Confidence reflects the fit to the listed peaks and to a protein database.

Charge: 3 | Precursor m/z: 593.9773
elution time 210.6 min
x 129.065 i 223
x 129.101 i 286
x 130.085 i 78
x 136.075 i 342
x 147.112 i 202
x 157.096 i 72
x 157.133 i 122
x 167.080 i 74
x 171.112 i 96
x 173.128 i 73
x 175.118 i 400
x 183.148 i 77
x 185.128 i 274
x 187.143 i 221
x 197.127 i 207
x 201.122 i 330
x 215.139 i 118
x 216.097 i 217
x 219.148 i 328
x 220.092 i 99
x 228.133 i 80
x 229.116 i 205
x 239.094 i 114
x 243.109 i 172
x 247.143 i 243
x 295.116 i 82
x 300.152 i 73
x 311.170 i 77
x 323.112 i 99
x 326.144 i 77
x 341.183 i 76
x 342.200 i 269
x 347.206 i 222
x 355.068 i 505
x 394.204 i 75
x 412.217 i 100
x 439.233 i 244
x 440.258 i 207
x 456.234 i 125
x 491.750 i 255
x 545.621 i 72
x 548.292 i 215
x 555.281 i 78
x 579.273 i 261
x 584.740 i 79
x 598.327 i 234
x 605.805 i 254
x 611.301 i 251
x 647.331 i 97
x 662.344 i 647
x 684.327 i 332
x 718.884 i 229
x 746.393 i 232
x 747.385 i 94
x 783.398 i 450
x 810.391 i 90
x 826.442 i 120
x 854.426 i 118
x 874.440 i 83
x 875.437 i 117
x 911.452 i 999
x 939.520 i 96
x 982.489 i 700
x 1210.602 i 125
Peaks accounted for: {"y1 +K": 147.112, "y3 +H[Carbamidomethyl]V": 440.258, "y4 +D": 555.281, "y5 +E": 684.327, "y6 +V": 783.398, "y7 +A": 854.426, "y8 +G": 911.452, "y8++": 456.234, "y9 +A": 982.489, "y9++": 491.750, "y10++ +I": 548.292, "y11 +D": 1210.602, "y11++": 605.805, "y12++ +L": 662.344, "y13++ +L": 718.884, "y15++ +NT": 826.442, "b2 +AG": 129.065, "b3 +N": 243.109, "y1-H2O": 129.101, "y1-NH3": 130.085, "b4-H2O": 326.144, "b5-H2O": 439.233, "internal-IA-CO": 157.133, "internal-AV": 171.112, "internal-IA": 185.128, "internal-TL-CO": 187.143, "internal-TL-H2O": 197.127, "internal-LD-CO": 201.122, "internal-TL": 215.139, "internal-NT": 216.097, "internal-GAV": 228.133, "internal-LD": 229.116, "internal-DIA": 300.152, "internal-LLD": 342.200}
Best hit: AGNTLLDIAGAVEDH[Carbamidomethyl]VK, 70%
Neutral mass: 1778.910 Da

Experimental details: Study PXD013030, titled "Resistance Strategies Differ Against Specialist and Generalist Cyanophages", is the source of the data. Recorded for this sample: organism: Synechococcus; treatment: cyanophage infection. For digestion, trypsin was used. The instrument was Q Exactive, and the fragmentation method was HCD.